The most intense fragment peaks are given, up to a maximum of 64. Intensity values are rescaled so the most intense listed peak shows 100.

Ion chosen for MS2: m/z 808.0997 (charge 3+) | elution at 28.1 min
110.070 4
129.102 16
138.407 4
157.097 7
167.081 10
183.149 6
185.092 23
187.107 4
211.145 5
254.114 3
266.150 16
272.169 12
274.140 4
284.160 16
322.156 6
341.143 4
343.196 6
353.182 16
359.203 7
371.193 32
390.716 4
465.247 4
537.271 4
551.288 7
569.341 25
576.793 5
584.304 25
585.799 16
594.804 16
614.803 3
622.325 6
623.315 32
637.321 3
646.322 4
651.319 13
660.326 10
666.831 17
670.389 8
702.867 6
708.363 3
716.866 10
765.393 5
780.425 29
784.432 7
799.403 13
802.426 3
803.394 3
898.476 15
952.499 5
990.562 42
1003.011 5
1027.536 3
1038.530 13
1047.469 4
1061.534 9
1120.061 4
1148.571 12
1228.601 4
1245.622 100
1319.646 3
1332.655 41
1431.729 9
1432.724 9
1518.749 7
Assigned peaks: 110.070 imm. H; 129.102 y1-H2O; 341.143 int PEN; 343.196 int ATGI; 390.716 y7++; 465.247 b9++; 551.288 b11++; 584.304 y5; 585.799 b12-H2O++; 594.804 b12++; 651.319 b13-H2O++; 660.326 b13++; 716.866 b14++; 765.393 b15++; 780.425 y7; 802.426 precursor-NH3+++; 990.562 y9; 1319.646 b13; 1432.724 b14
Suggested sequence: KYATGIGTHATSMIPLPVPENPK
Probability: 90%
Other contenders: n/a
Formula: C109H176N28O32S; Calculated monoisotopic mass: 2421.2726 Da; Precursor mass error: +1.9 ppm; Intensity explained: 30%; Cleavages seen: 8 of 22; Measured neutral mass: 2421.277 Da; Order not fixed by the main ion series: K1-H9, A10-T11, P17-V18, P19-K23

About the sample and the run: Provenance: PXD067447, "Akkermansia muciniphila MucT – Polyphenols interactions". The specimen is from Akkermansia muciniphila ATCC BAA-835. Sample details: strain: MucT (ATCC BAA-835); material: cells; medium: basal medium; treatment: vehicle control; time: 12 h. Protease for the digest: trypsin. Spectra from Orbitrap Exploris 480, fragmentation method HCD.